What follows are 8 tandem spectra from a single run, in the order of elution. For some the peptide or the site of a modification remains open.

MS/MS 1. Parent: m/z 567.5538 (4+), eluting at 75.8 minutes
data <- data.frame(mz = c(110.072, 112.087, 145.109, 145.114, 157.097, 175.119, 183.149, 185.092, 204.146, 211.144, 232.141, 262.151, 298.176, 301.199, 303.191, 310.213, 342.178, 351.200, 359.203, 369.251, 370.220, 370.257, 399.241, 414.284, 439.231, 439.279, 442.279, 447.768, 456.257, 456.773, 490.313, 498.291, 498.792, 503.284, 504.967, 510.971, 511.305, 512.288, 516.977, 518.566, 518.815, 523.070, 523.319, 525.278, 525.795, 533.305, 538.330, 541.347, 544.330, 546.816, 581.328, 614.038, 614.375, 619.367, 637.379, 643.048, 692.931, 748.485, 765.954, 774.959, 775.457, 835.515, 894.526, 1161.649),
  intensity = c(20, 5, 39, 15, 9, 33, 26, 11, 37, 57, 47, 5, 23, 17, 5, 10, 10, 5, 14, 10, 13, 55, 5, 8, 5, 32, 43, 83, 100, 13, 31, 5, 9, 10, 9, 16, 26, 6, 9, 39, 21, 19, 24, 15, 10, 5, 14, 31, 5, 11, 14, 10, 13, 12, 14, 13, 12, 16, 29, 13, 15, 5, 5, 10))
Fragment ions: y1 +R at 175.119, y2 +S at 262.151, y3 +P at 359.203, y4 +P at 456.257, b1 +(+144.10)-S at 232.141, b3 +PL at 442.279, b4 +V at 541.347, y3-NH3 at 342.178, y4-NH3 at 439.231, y5-H3PO4 at 525.278, y6-H3PO4²⁺ at 399.241, y7-H3PO4 at 894.526, y7-H3PO4²⁺ at 447.768, y8-H3PO4²⁺ at 498.291, y9-H3PO4²⁺ at 546.816, b7-H3PO4²⁺ at 490.313, a1 at 204.146, a2 at 301.199, a3 at 414.284, PS-CO internal at 157.097, PL-CO internal at 183.149, PS internal at 185.092, PL internal at 211.144, PLV internal at 310.213, PK(+144.10) internal at 370.257, immonium R-NH3 at 112.087, tag ion at 145.109
Peptide call: (+144.10)-SPLVPK(+144.10)S(+79.97)PTPK(+144.10)S(+79.97)PPSR
Posterior probability: 99%
Modified residues: an iTRAQ 4-plex tag on the N-terminus, an iTRAQ 4-plex tag on K6, phosphorylation on S7, an iTRAQ 4-plex tag on K11 and phosphorylation on S12
Precursor error: +0.3 ppm
Source protein: Alpha-parvin (Parva, Q9EPC1)
Location: 8-23
Species: Mus musculus
Precursor neutral mass: 2266.186 Da

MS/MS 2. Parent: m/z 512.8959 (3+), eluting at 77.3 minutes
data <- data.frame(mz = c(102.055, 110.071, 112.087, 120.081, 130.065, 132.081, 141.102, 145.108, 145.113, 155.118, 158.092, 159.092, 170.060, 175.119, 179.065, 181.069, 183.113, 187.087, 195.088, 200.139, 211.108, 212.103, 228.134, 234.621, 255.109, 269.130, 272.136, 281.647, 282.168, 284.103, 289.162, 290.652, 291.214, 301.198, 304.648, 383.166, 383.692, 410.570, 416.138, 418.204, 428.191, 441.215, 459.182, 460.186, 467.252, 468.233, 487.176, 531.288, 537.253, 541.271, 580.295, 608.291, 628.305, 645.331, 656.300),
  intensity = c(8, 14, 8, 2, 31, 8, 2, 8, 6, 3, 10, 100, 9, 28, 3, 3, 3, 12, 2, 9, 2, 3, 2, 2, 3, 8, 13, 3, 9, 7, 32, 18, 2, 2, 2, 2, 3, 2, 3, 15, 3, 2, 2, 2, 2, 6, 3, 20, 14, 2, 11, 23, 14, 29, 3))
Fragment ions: y1 +R at 175.119, y2 +N at 289.162, y3 +E at 418.204, y4 +L at 531.288, y5 +N at 645.331, b1 +(+144.10)-H at 282.168, b3 +GE at 468.233, b3²⁺ at 234.621, y1-NH3 at 158.092, y2-NH3 at 272.136, y5-NH3 at 628.305, b4-H3PO4 at 537.253, b4-H3PO4²⁺ at 269.130, b5-H3PO4 at 608.291, b5-H3PO4²⁺ at 304.648, NL-CO internal at 200.139, NL internal at 228.134, immonium E at 102.055, immonium H at 110.071, immonium R-NH3 at 112.087, immonium W at 159.092, tag ion at 145.108
Peptide call: (+144.10)-HGES(+79.97)AWNLENR
Posterior probability: 99%
Modified residues: an iTRAQ 4-plex tag on the N-terminus and phosphorylation on S4
Precursor error: +1.2 ppm
Source protein: Phosphoglycerate mutase 1 (Pgam1, Q9DBJ1)
Location: 11-21
Species: Mus musculus
Precursor neutral mass: 1535.666 Da

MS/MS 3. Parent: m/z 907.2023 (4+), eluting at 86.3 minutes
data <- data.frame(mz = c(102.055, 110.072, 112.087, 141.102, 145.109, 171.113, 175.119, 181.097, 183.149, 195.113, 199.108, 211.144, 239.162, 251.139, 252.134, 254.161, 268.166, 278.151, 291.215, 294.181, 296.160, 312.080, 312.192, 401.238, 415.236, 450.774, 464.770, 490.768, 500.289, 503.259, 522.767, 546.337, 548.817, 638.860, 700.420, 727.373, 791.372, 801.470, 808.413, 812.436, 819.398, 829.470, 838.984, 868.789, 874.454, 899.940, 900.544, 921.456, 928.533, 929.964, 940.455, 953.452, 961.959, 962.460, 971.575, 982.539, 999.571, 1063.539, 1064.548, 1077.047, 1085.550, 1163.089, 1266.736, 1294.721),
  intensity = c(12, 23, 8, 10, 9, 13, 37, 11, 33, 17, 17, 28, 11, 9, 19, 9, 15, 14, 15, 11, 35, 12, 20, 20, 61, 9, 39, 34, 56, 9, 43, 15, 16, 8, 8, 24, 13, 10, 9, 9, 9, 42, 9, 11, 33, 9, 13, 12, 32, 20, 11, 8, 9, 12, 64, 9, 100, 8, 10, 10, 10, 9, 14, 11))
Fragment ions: y1 +R at 175.119, y7 at 791.372, y9²⁺ +PR at 522.767, b5 at 700.420, b6 +E at 829.470, b6²⁺ at 415.236, b7 +V at 928.533, b7²⁺ at 464.770, b8 +A at 999.571, b8²⁺ at 500.289, b9²⁺ +P at 548.817, b11 +PT at 1294.721, y7-CH4SO at 727.373, y9-CH4SO²⁺ at 490.768, y15-H3PO4²⁺ at 819.398, y18-H3PO4²⁺ at 961.959, b6-NH3 at 812.436, b8-NH3 at 982.539, b11-H2O²⁺ at 638.860, a6 at 801.470, a7 at 900.544, a8 at 971.575, a11 at 1266.736, VA internal at 171.113, PT-H2O internal at 181.097, PL-CO internal at 183.149, PP internal at 195.113, PT internal at 199.108, PL internal at 211.144, PR internal at 254.161, VAP internal at 268.166, PPT-H2O internal at 278.151, TPL-H2O internal at 294.181, PPT internal at 296.160, TPL internal at 312.192, immonium E at 102.055, immonium H at 110.072, immonium R-NH3 at 112.087, tag ion at 145.109, y18-H3PO4²⁺ 13C at 962.460
Peptide call: (+144.10)-LRGTQEVAPPTPLTPTSHTANTS(+79.97)PRPVSGM(+15.99)ER
Posterior probability: 80%
Alternative assignments: something else (confidence 20%)
Precursor neutral mass: 3624.780 Da

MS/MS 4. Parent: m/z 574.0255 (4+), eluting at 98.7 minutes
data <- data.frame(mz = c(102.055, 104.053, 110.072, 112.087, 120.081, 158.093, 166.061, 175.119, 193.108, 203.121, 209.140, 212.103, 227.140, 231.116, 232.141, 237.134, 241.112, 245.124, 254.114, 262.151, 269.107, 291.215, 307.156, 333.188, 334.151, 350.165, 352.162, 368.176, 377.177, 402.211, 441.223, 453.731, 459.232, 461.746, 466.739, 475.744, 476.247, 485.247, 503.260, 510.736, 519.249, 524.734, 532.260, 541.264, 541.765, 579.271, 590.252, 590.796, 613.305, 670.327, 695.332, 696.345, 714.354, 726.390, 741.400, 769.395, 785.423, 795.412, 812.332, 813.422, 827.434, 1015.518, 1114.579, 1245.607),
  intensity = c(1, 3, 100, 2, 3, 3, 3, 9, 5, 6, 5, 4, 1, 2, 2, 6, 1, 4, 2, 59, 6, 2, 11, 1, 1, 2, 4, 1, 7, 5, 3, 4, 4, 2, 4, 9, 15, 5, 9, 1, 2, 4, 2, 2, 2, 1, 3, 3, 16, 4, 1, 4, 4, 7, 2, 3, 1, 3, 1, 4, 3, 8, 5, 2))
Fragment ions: y1 +R at 175.119, y2 +S at 262.151, y3 +D at 377.177, y4 +V at 476.247, y5 +H at 613.305, y5²⁺ at 307.156, y6 +L at 726.390, y7 +T at 827.434, y9 +ST at 1015.518, y10 +V at 1114.579, b1 +(+144.10)-S at 232.141, b2 +T at 333.188, b6 at 812.332, b8²⁺ +VH at 524.734, b9²⁺ +M at 590.252, y1-NH3 at 158.093, y2-NH3 at 245.124, b3-H3PO4 at 402.211, b4-H3PO4 at 503.260, b6-H3PO4 at 714.354, b7-H3PO4 at 813.422, b8-H3PO4²⁺ at 475.744, b9-H3PO4²⁺ at 541.264, b10-H3PO4²⁺ at 590.796, MV-CO internal at 203.121, VH-CO internal at 209.140, PN internal at 212.103, MV internal at 231.116, VH internal at 237.134, HM-CO internal at 241.112, HM internal at 269.107, HVD internal at 352.162, VHM internal at 368.176, PNVHM internal at 579.271, immonium M at 104.053, immonium H at 110.072, immonium R-NH3 at 112.087, b9-H3PO4²⁺ 13C at 541.765
Peptide call: (+144.10)-STS(+79.97)TPNVHMVSTTLHVDSR
Posterior probability: 60%
Alternative assignments: (+144.10)-STST(+79.97)PNVHMVSTTLHVDSR (confidence 35%)
Source protein: RAF proto-oncogene serine/threonine-protein kinase (Raf1, Q99N57)
Location: 257-275
Species: Mus musculus
Precursor neutral mass: 2292.073 Da

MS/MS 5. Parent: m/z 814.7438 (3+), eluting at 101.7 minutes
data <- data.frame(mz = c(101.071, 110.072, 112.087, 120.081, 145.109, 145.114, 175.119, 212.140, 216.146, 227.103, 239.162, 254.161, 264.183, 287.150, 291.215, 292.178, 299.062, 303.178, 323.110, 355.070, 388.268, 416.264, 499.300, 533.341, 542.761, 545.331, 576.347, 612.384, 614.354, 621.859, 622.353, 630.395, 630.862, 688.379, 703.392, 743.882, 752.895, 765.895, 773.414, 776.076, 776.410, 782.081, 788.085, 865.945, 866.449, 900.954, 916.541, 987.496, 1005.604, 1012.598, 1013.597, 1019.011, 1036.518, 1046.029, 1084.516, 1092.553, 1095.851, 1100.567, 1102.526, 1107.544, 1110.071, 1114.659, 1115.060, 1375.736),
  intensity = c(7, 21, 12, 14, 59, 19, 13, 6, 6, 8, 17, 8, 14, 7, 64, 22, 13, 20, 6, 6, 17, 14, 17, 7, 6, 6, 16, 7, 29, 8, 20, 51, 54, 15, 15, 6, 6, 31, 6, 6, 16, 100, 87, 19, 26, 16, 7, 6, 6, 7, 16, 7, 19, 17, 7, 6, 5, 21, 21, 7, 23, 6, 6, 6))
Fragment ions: y1 +K(+144.10) at 291.215, y3 +LE at 533.341, y4 +P at 630.395, y9²⁺ at 630.862, y10 +D at 1375.736, y10²⁺ at 688.379, y11²⁺ +E at 752.895, y13²⁺ +PE at 865.945, b1 +(+144.10)-F at 292.178, b3 +PR at 545.331, y4-H2O at 612.384, y6-NH3 at 916.541, y9-H2O²⁺ at 621.859, y9-NH3²⁺ at 622.353, b4-H3PO4 at 614.354, b8-H3PO4 at 1084.516, b8-H3PO4²⁺ at 542.761, a1 at 264.183, precursor-H3PO4³⁺ at 782.081, PE internal at 227.103, PR internal at 254.161, immonium Q at 101.071, immonium R-NH3 at 112.087, immonium F at 120.081, tag ion at 145.109, y13²⁺ 13C at 866.449
Peptide call: (+144.10)-FPRS(+79.97)PEEDQQAFRPLEK(+144.10)
Posterior probability: 99%
Modified residues: an iTRAQ 4-plex tag on the N-terminus, phosphorylation on S4 and an iTRAQ 4-plex tag on K17
Precursor error: +4.6 ppm
Source protein: Nestin (Nes, Q6P5H2)
Location: 685-701
Species: Mus musculus
Precursor neutral mass: 2441.210 Da

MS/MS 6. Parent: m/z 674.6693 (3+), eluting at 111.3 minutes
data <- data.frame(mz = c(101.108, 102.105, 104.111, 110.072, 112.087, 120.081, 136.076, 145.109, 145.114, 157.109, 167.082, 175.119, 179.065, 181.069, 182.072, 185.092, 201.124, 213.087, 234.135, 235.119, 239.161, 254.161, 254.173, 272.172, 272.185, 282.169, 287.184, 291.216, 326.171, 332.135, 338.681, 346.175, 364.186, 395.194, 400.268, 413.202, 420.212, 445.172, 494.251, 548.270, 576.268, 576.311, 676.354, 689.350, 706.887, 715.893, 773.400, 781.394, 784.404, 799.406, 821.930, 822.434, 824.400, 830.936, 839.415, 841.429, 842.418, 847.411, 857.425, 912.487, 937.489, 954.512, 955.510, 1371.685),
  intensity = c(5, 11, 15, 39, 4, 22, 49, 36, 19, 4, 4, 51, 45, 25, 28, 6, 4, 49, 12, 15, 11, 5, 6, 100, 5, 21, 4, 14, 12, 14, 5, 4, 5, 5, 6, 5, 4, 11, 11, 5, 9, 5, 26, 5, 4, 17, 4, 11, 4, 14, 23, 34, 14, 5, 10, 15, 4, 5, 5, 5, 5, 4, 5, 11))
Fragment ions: y1 +R at 175.119, y2 +P at 272.172, b1 +(+144.10)-H at 282.169, b3 +PD at 494.251, b6 +ISY at 857.425, y1-H2O at 157.109, y2-H2O at 254.161, y7-H3PO4 at 784.404, y8-H3PO4 at 841.429, y9-H3PO4 at 954.512, y13-H3PO4²⁺ at 715.893, y14-H3PO4²⁺ at 773.400, y15-H3PO4²⁺ at 821.930, b5-H2O at 676.354, b5-H2O²⁺ at 338.681, b6-H2O at 839.415, b6-H2O²⁺ at 420.212, a1 at 254.173, PD-CO internal at 185.092, IS internal at 201.124, PD internal at 213.087, PDI internal at 326.171, ISY-H2O internal at 346.175, ISY internal at 364.186, PDIS internal at 413.202, PDISY internal at 576.268, PDISYI internal at 689.350, immonium H at 110.072, immonium R-NH3 at 112.087, immonium Y at 136.076, tag ion at 145.109, y15-H3PO4²⁺ 13C at 822.434
Peptide call: (+144.10)-HPDISYILGTEGRS(+79.97)PR
Posterior probability: 90%
Alternative assignments: (+144.10)-HPDIS(+79.97)YILGTEGRSPR (confidence 5%)
Modified residues: an iTRAQ 4-plex tag on the N-terminus and phosphorylation on S14
Precursor error: +0.4 ppm
Source protein: Nuclear pore complex protein Nup107 (Nup107, Q8BH74)
Location: 74-89
Species: Mus musculus
Precursor neutral mass: 2020.986 Da

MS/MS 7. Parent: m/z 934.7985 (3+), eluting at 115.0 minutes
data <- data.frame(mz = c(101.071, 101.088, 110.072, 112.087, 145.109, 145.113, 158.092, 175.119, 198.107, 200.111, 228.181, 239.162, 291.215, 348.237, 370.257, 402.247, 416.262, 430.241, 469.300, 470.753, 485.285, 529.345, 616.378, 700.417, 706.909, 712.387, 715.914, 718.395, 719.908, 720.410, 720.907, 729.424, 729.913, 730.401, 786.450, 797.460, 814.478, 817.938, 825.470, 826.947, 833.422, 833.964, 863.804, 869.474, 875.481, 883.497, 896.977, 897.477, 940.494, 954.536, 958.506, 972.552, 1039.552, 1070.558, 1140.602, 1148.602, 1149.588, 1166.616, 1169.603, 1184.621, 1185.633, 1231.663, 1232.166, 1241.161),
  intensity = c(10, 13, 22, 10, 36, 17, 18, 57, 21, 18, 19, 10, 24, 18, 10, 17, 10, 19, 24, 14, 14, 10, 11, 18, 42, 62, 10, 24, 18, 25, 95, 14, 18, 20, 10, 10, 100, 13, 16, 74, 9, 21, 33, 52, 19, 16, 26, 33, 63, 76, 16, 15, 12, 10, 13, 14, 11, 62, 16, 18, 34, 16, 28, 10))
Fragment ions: y1 +R at 175.119, y3 +QL at 416.262, y4 +L at 529.345, y5 +S at 616.378, y7 +PT at 814.478, y13²⁺ at 833.422, y1-NH3 at 158.092, y8-H3PO4 at 883.497, y9-H3PO4 at 954.536, y11-H3PO4 at 1166.616, y12-H3PO4²⁺ at 719.908, y14-H3PO4²⁺ at 833.964, b3-H3PO4 at 469.300, b5-H3PO4 at 712.387, b6-H3PO4 at 825.470, b7-H3PO4 at 940.494, b7-H3PO4²⁺ at 470.753, b10-H3PO4²⁺ at 720.907, b12-H3PO4²⁺ at 826.947, K(+144.10)P internal at 370.257, EK(+144.10) internal at 402.247, K(+144.10)PD internal at 485.285, immonium Q at 101.071, immonium R-NH3 at 112.087, tag ion at 145.109, y12-H3PO4²⁺ 13C at 720.410
Peptide call: (+144.10)-RVS(+79.97)QDLDVEK(+144.10)PDAS(+79.97)PTSLQLR
Posterior probability: 99%
Modified residues: an iTRAQ 4-plex tag on the N-terminus, phosphorylation on S3, an iTRAQ 4-plex tag on K10 and phosphorylation on S14
Precursor error: +4.7 ppm
Source protein: SAM and SH3 domain-containing protein 1 (Sash1, P59808)
Location: 81-101
Species: Mus musculus
Precursor neutral mass: 2801.374 Da

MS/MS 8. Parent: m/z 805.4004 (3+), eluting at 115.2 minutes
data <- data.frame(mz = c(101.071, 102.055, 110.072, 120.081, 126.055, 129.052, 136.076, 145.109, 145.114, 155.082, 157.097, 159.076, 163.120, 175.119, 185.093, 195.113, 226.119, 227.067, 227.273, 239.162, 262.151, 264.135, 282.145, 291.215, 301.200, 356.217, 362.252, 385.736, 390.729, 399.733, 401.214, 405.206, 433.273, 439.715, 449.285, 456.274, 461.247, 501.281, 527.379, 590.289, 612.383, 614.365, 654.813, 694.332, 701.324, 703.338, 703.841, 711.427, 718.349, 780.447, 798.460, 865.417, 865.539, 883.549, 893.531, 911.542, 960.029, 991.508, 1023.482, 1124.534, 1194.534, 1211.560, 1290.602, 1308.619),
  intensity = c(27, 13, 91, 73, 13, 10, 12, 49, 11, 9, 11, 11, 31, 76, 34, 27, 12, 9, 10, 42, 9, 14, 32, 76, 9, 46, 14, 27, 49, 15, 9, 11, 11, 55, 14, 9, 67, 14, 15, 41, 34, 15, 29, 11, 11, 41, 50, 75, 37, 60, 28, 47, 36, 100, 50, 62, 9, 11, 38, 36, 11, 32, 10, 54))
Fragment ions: y1 +R at 175.119, y2 +S at 262.151, y4 +AQ at 461.247, y5 +E at 590.289, y6 +Q at 718.349, y7 +F at 865.417, y9 +GT at 1023.482, y10 +T at 1124.534, y11 +S at 1211.560, y12 +P at 1308.619, y12²⁺ at 654.813, y13²⁺ +P at 703.338, b3 +(+144.10)-RLL at 527.379, b5²⁺ +S(+79.97)D at 405.206, y6-NH3 at 701.324, y11-NH3 at 1194.534, y12-H2O at 1290.602, y13-H2O²⁺ at 694.332, b5-H3PO4 at 711.427, b5-H3PO4²⁺ at 356.217, b6-H3PO4 at 798.460, b6-H3PO4²⁺ at 399.733, b6-H2O²⁺ at 439.715, b7-H3PO4 at 911.542, b7-H2O at 991.508, b7-H3PO4²⁺ at 456.274, PS-CO internal at 157.097, TG internal at 159.076, PS internal at 185.093, PP internal at 195.113, PPS-H2O internal at 264.135, PPS internal at 282.145, immonium Q at 101.071, immonium E at 102.055, immonium F at 120.081, tag ion at 145.109, y13²⁺ 13C at 703.841
Peptide call: (+144.10)-RLLS(+79.97)DSLPPSTGTFQEAQSR
Posterior probability: 99%
Modified residues: an iTRAQ 4-plex tag on the N-terminus and phosphorylation on S4
Precursor error: +1.4 ppm
Source protein: Talin-1 (Tln1, P26039)
Location: 1222-1241
Species: Mus musculus
Precursor neutral mass: 2413.179 Da

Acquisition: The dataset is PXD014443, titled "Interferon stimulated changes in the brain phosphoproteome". Origin (species): Mus musculus. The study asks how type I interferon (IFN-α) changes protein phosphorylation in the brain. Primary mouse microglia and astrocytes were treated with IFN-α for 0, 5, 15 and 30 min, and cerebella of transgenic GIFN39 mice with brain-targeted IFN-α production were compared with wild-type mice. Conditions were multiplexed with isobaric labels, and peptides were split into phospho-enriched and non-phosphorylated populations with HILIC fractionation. The sample: material: primary astrocytes; extract: singly phosphorylated peptides; fraction: 2. Enzyme used for proteolysis: trypsin. The instrument in this experiment was Q Exactive.